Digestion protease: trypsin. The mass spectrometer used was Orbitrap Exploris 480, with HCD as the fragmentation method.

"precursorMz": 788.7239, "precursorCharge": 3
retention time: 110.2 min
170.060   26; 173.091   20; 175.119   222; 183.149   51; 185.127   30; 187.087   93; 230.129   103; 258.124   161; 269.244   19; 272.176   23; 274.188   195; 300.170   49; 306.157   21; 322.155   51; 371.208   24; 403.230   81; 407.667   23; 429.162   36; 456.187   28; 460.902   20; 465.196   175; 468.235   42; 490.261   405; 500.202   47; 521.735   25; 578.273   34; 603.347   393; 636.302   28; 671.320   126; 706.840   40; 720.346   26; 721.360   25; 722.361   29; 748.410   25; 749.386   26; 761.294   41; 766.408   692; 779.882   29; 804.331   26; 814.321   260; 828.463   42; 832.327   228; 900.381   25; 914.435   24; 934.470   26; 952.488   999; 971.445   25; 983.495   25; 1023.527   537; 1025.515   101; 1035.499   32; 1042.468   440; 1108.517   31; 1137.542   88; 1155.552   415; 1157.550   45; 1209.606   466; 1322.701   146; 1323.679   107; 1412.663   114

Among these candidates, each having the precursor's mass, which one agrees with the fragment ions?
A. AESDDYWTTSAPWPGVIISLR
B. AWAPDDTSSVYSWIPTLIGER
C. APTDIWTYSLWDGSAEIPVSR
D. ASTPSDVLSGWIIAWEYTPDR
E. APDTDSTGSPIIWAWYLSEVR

E fits best.

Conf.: confident
Fragment ions: 175.119 y(1); 230.129 internal-WA-CO; 258.124 internal-WA; 272.176 internal-IW-CO; 274.188 y(2); 300.170 internal-IW; 371.208 internal-IWA; 403.230 y(3); 429.162 internal-PDTD; 468.235 y(7)-NH3²⁺; 490.261 y(4); 500.202 b(5); 603.347 y(5); 749.386 y(6)-NH3; 766.408 y(6); 814.321 b(9)-H2O; 832.327 b(9); 934.470 y(7)-H2O; 952.488 y(7); 1023.527 y(8); 1042.468 b(11); 1137.542 b(12)-H2O; 1155.552 b(12); 1209.606 y(9); 1322.701 y(10); 1412.663 b(14)